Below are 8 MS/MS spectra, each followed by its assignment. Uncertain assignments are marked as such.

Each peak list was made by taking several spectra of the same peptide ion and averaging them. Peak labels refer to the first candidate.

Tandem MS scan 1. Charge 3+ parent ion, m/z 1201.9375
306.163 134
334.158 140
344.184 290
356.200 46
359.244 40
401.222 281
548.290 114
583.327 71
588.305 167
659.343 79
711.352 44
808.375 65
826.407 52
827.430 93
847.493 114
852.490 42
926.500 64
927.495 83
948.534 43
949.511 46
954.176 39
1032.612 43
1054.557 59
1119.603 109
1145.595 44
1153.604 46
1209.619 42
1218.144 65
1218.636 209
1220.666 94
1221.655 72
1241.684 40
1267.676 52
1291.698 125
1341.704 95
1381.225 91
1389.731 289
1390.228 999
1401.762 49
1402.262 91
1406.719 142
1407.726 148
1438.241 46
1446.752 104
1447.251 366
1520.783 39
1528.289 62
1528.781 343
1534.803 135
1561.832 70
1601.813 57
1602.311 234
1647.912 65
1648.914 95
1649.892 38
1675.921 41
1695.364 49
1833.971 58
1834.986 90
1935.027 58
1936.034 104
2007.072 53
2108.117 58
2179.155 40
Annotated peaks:
359.244	y3
847.493	y7
948.534	y8
1119.603	y10
1220.666	y11
1291.698	y12
1406.719	y13
1534.803	y14
1647.912	y15
1833.971	y16
1935.027	y17
1153.604	y21++
1218.144	y22++
1267.676	y23++
1389.731	y25++
1447.251	y26++
1528.781	y27++
1602.311	y28++
1695.364	y29++
401.222	b3
548.290	b4
711.352	b5
826.407	b6
1209.619	y22-NH3++
1381.225	y25-NH3++
1438.241	y26-H2O++
808.375	b6-H2O
306.163	WF-CO internal
334.158	WF internal
1221.655	y11 iso1
1407.726	y13 iso1
1648.914	y15 iso1
1649.892	y15 iso2
1834.986	y16 iso1
1936.034	y17 iso1
Peptide call: TLWFYN(deam)PFVEQATATWLKDATGNTPFMLIAR (prob. 0.99)
Chemical formula: C170H247N39O46S
From protein: Outer-membrane lipoprotein carrier protein (lolA, P61316)
Position in protein: 86-116
Stretches of unproven order: T1-L2, P7-F8, Q11-A14, G22-N23, P25-L28, I29-R31

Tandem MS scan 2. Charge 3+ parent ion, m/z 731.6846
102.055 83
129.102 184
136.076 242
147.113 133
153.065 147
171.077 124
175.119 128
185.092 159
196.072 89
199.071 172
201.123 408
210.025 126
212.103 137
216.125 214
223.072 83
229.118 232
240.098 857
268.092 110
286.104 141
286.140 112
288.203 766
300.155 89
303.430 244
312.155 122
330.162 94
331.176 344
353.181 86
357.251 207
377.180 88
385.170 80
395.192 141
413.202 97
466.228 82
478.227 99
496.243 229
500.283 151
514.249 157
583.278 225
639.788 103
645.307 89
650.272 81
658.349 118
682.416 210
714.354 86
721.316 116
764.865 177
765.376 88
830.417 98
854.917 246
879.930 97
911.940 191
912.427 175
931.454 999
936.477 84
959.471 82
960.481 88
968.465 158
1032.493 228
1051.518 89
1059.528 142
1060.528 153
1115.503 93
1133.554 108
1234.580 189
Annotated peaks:
175.119	y1
288.203	y2
500.283	y4
658.349	y6
1051.518	y9
854.917	y14++
911.940	y15++
968.465	y16++
645.307	b10++
764.865	y13-NH3++
879.930	y15-CH4SO++
936.477	y16-CH4SO++
959.471	y16-H2O++
240.098	b2-H2O
353.181	b3-H2O
136.076	immonium Y
765.376	y13-NH3++ iso1
912.427	y15++ iso1
Peptide call: (ac)-TNLNYQQTHFVM(ox)SAPDIR (prob. 0.99)
Chemical formula: C95H145N27O31S
From protein: Probable GTP-binding protein EngB (engB, P0A6P7)
Position in protein: 2-19
Stretches of unproven order: T1-N2, Y5-H9, V11-M12, S13-A14, P15-D16

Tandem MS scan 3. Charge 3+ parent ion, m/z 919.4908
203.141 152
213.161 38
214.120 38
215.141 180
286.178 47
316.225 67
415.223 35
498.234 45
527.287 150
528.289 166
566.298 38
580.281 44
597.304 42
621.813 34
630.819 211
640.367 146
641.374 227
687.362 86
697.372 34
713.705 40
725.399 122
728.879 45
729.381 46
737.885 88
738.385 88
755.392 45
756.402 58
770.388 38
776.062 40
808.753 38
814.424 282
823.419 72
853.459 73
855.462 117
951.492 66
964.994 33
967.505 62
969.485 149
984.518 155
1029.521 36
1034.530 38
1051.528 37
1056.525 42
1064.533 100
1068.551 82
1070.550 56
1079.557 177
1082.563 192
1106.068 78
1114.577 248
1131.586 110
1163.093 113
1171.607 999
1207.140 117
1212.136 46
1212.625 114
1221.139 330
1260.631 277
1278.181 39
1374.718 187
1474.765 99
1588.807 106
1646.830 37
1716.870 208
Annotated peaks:
203.141	y2
316.225	y3
215.141	b2
286.178	b3
415.223	b4
756.402	b7
984.518	b9
1131.586	b10
566.298	b10++
1260.631	b11
630.819	b11++
687.362	b12++
1474.765	b13
737.885	b13++
1588.807	b14
823.419	b15++
1716.870	b16
951.492	b18++
1114.577	b22++
1171.607	b23++
1221.139	b24++
621.813	b11-H2O++
728.879	b13-H2O++
1034.530	b20-H2O++
1070.550	b21-NH3++
1106.068	b22-NH3++
1163.093	b23-NH3++
1212.136	b24-H2O++
1212.625	b24-NH3++
213.161	VI internal
214.120	NV internal
729.381	b13-H2O++ iso1
738.385	b13++ iso1
Peptide call: TLAEGQRVEFEITNGAKGPSAANVIAL (prob. 0.99)
Chemical formula: C120H198N34O40
From protein: Cold shock-like protein CspE (cspE, P0A972)
Position in protein: 43-69
Stretches of unproven order: T1-L2, G5-R7, V8-E9, K17-G18, P19-A22, A26-L27

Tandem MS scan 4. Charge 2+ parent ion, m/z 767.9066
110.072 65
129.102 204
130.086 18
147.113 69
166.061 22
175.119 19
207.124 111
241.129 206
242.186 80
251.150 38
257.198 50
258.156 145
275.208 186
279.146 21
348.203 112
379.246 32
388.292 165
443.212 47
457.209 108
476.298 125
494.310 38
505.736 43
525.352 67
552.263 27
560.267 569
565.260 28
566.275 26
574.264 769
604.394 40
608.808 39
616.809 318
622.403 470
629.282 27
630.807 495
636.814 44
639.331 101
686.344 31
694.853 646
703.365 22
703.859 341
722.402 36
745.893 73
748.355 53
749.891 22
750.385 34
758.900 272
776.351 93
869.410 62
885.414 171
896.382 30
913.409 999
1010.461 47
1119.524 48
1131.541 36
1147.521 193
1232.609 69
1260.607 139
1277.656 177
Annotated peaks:
147.113	y1
275.208	y2
388.292	y3
525.352	y4
622.403	y5
1277.656	y10
639.331	y10++
258.156	b2
629.282	b5
776.351	b6
913.409	b7
457.209	b7++
1010.461	b8
505.736	b8++
1147.521	b9
574.264	b9++
1260.607	b10
630.807	b10++
694.853	b11++
129.102	y1-H2O
130.086	y1-NH3
257.198	y2-H2O
241.129	b2-NH3
896.382	b7-NH3
565.260	b9-H2O++
686.344	b11-NH3++
748.355	a6
885.414	a7
1119.524	a9
1232.609	a10
758.900	parent-H2O++
242.186	LK internal
251.150	HL internal
348.203	PHL internal
379.246	HLK internal
476.298	PHLK internal
110.072	immonium H
Peptide call: TRPC(cam)NFHPHLKK (prob. 0.99)
Chemical formula: C68H107N23O16S
From protein: Molybdenum cofactor biosynthesis protein B (moaB, P0AEZ9)
Position in protein: 159-170
Stretches of unproven order: T1-R2, P3-N5

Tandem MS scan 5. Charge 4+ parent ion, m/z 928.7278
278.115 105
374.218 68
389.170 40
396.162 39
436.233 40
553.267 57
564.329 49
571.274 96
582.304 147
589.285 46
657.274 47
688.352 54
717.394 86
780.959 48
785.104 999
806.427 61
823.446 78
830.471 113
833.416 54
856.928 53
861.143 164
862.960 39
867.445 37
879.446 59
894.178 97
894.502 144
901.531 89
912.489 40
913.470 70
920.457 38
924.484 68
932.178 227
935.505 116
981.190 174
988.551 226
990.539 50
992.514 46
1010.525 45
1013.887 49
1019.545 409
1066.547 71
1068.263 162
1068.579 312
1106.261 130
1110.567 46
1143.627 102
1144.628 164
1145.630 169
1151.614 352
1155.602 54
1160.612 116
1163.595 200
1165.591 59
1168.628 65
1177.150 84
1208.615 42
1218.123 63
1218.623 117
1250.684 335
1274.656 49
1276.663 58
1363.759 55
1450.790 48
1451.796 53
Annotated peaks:
830.471	y7
862.960	y15++
990.539	y17++
1177.150	y20++
785.104	y20+++
823.446	y21+++
861.143	y22+++
894.178	y23+++
932.178	y24+++
981.190	y25+++
1068.263	y27+++
1106.261	y28+++
1160.612	y29+++
396.162	b3
657.274	b5
1168.628	b20-H2O++
924.484	parent-NH3++++
894.502	y23+++ iso1
Peptide call: TMYNFNFNVLDPYIVRPVAVAWRDYVPQPAR (prob. 0.90)
Chemical formula: C174H255N45O44S
From protein: Intermembrane phospholipid transport system lipoprotein MlaA (mlaA, P76506)
Position in protein: 38-68
Stretches of unproven order: T1-M2, P12-I14, V15-R16, P17-D24, Y25-R31

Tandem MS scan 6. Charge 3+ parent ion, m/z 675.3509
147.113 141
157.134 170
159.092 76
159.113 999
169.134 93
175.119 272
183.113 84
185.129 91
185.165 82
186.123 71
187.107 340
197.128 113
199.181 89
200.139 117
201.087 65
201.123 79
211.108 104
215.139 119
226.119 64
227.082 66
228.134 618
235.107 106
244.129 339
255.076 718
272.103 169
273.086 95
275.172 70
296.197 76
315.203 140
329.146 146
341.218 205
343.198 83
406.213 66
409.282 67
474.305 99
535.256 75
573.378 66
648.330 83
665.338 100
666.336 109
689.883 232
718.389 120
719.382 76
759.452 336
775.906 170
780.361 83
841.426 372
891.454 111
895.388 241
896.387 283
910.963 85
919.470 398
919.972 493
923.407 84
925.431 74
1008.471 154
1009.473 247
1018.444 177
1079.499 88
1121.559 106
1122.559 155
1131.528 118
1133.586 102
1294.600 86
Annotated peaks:
175.119	y1
474.305	y4
573.378	y5
759.452	y6
689.883	y11++
775.906	y13++
841.426	y14++
919.470	y16++
187.107	b2
244.129	b3
343.198	b4
910.963	y16-NH3++
226.119	b3-H2O
159.113	a2
315.203	a4
159.092	immonium W
919.972	y16++ iso1
Peptide call: SVGVMGDGRKYDWVVSLR (prob. 0.99)
Chemical formula: C89H142N26O26S
From protein: GMP synthase [glutamine-hydrolyzing] (guaA, P04079)
Position in protein: 456-473
Stretches of unproven order: S1-V2, G6-D7, G8-D12, V15-L17

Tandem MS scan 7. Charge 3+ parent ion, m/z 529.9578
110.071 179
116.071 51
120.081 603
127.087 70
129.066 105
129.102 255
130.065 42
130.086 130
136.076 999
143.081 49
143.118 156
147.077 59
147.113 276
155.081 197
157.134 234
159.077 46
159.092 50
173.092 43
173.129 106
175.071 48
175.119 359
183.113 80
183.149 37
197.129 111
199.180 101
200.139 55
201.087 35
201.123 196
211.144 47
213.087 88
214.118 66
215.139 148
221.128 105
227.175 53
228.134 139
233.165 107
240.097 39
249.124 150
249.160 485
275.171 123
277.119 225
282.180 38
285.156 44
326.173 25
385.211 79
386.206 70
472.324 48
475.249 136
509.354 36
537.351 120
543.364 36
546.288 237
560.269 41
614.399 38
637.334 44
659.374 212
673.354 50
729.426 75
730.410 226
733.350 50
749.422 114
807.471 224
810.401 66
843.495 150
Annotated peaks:
147.113	y1
275.171	y3
475.249	y5
546.288	y6
659.374	y7
730.410	y8
843.495	y9
175.071	b2
129.102	y1-H2O
130.086	y1-NH3
200.139	y2-H2O
201.123	y2-NH3
386.206	y4-H2O
147.077	a2
385.211	LAAE internal
Peptide call: SSTAVN(deam)LALALAAEGAK (prob. 0.99)
Chemical formula: C68H118N18O25
From protein: Iron-sulfur cluster carrier protein (mrp, P0AF08)
Position in protein: 122-138
Stretches of unproven order: T3-A8, A13-E14, G15-A16

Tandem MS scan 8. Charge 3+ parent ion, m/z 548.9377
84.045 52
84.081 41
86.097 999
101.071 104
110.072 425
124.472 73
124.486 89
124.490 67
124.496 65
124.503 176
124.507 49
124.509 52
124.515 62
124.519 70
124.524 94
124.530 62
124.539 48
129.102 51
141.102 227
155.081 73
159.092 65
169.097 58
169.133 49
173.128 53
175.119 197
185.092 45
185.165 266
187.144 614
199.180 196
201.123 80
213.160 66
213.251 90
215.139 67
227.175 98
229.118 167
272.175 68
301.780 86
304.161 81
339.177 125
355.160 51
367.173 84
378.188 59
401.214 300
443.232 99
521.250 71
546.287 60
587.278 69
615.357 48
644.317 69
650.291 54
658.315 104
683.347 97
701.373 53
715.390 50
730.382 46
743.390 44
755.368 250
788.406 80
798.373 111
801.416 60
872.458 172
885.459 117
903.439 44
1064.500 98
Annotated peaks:
175.119	y1
1064.500	y8
215.139	b2
187.144	a2
367.173	SAAH internal
86.097	immonium L/I
110.072	immonium H
Peptide call: TLSAAHPVYC(cam)C(cam)PLR (prob. 0.60); anything else (prob. 0.40)

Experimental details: The material is from Escherichia coli. MS/MS fragmentation: HCD.